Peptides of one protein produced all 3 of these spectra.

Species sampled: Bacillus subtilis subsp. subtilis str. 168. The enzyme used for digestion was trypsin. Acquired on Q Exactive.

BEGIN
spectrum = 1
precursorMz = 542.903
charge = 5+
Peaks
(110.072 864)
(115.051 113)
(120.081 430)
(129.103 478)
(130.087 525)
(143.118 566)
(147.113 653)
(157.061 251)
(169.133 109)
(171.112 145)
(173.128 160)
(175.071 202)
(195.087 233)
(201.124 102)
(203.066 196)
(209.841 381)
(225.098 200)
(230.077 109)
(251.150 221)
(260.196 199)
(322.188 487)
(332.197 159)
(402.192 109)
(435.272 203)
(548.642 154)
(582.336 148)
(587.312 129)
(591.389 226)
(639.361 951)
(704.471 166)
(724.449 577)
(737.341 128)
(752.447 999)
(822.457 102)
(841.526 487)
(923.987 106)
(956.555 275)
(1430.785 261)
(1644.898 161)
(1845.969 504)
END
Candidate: ALHLFGLLSDGGVHSHIN[Deamidated]HLFALLK
Assignment confidence: confident
Marked peaks:
  147.113 y1 +K
  260.196 y2 +L
  591.389 y5 +FAL
  704.471 y6 +L
  841.526 y7 +H
  956.555 y8 +N[Deamidated]
  1430.785 y12
  822.457 y15^2 +GGV
  548.642 y15^3
  1845.969 y17 +SD
  322.188 b3 +ALH
  435.272 b4 +L
  582.336 b5 +F
  639.361 b6 +G
  752.447 b7 +L
  129.103 y1-H2O
  130.087 y1-NH3
  724.449 a7
  115.051 int. GG
  143.118 int. GL-CO
  171.112 int. GL
  173.128 int. LS-CO
  175.071 int. SD-CO
  201.124 int. LS
  203.066 int. SD
  225.098 int. HS
  230.077 int. DGG
  251.150 int. LH
  332.197 int. LFA
  110.072 Imm-H
  120.081 Imm-F

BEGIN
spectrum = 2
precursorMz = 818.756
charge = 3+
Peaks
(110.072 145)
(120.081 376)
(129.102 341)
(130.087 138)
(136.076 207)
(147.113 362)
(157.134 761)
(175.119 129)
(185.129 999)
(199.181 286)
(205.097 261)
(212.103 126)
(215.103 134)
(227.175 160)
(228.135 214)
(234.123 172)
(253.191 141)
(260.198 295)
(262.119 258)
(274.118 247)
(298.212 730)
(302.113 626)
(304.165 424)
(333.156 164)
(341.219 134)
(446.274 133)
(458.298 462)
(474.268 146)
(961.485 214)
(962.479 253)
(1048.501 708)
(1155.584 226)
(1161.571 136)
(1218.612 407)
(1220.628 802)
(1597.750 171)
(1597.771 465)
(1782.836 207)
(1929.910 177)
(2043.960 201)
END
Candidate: AIILNFANPDMVGHSGMVEPTIK
Assignment confidence: confident
Marked peaks:
  147.113 y1 +K
  260.198 y2 +I
  458.298 y4 +PT
  1155.584 y11
  1597.771 y15
  1782.836 y17 +AN
  1929.910 y18 +F
  2043.960 y19 +N
  185.129 b2 +AI
  298.212 b3 +I
  129.102 y1-H2O
  130.087 y1-NH3
  157.134 a2
  199.181 int. II-CO
  212.103 int. NP
  227.175 int. II
  228.135 int. LN
  234.123 int. NF-CO
  262.119 int. NF
  333.156 int. NFA
  341.219 int. ILN
  110.072 Imm-H
  120.081 Imm-F

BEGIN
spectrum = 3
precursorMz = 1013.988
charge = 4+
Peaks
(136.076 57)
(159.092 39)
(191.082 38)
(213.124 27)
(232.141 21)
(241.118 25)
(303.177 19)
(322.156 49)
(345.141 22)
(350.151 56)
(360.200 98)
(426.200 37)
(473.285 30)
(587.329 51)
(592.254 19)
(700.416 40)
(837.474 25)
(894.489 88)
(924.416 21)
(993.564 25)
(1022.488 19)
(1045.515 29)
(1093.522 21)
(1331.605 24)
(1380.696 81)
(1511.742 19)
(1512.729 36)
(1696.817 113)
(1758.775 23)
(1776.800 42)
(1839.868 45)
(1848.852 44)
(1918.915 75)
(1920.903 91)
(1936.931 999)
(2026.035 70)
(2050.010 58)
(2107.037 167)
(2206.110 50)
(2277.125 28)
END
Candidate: YWNQYPHQTLTASGEAVGLPE[Methyl]GQMGNSEVGHLNIGAGR
Assignment confidence: probable
Marked peaks:
  232.141 y2 +GR
  303.177 y3 +A
  360.200 y4 +G
  473.285 y5 +I
  587.329 y6 +N
  700.416 y7 +L
  837.474 y8 +H
  894.489 y9 +G
  993.564 y10 +V
  1380.696 y14
  1511.742 y15 +M
  1696.817 y17 +GQ
  1839.868 y18 +E[Methyl]
  1936.931 y19 +P
  2050.010 y20 +L
  2107.037 y21 +G
  2206.110 y22 +V
  2277.125 y23 +A
  350.151 b2 +YW
  592.254 b4 +NQ
  1331.605 b10
  1776.800 b15
  924.416 b16^2 +A
  1918.915 y19-H2O
  1045.515 y21-NH3^2
  1758.775 b15-H2O
  322.156 a2
  213.124 int. PE[Methyl]-CO
  241.118 int. PE[Methyl]
  345.141 int. ASGE
  426.200 int. PE[Methyl]GQ
  136.076 Imm-Y
  159.092 Imm-W

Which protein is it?
2,3-bisphosphoglycerate-independent phosphoglycerate mutase (gpmI, P39773).

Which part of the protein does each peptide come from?
YWNQYPHQTLTASGEAVGLPEGQMGNSEVGHLNIGAGR (36-73), ALHLFGLLSDGGVHSHINHLFALLK (110-134), AIILNFANPDMVGHSGMVEPTIK (394-416).

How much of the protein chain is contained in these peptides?
17% of the sequence (86 out of 511 residues).